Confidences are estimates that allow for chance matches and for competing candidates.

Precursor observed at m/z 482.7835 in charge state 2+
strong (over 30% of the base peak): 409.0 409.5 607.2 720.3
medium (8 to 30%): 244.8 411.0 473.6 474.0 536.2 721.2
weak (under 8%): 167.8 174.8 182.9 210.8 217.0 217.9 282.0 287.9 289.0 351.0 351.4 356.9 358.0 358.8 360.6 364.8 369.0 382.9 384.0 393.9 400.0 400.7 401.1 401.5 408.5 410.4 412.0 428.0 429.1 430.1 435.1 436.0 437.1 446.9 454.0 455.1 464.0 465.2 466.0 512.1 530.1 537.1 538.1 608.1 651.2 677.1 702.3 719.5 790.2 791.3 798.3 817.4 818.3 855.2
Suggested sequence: FPLATFLR
Certainty: almost certain
Also possible: none found
PTMs: none; Monoisotopic mass: 963.5542 Da; Precursor error: -1.8 ppm; Matched intensity: 71%
Interpreted peaks:
y3 +FLR: 435.1
y4 +T: 536.2
y5 +A: 607.2
y6 +L: 720.3
y6(2+): 360.6
y7 +P: 817.4
y7(2+): 409.0
b2 +FP: 244.8
b3 +L: 358.0
b4 +A: 429.1
b5 +T: 530.1
y6-H2O: 702.3
b4-H2O: 411.0
b5-H2O: 512.1
a2: 217.0
a4: 401.1
precursor-H2O(2+): 473.6
b4-H2O M+1: 412.0
b4 M+1: 430.1
y3 M+1: 436.0
y4 M+1: 537.1
y5 M+1: 608.1
y6 M+1: 721.2
y7 M+1: 818.3

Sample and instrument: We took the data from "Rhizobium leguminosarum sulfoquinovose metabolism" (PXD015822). The sample analysed here came from Rhizobium cf. leguminosarum. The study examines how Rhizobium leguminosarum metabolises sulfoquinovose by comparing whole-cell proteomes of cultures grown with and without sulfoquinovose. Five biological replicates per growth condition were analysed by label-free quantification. Conditions of this sample: material: whole cell lysate; treatment: sulfoquinovose. Digested with trypsin. MS instrument: LTQ Orbitrap Elite | fragmentation: CID. Fragment tolerance: 0.5 m/z.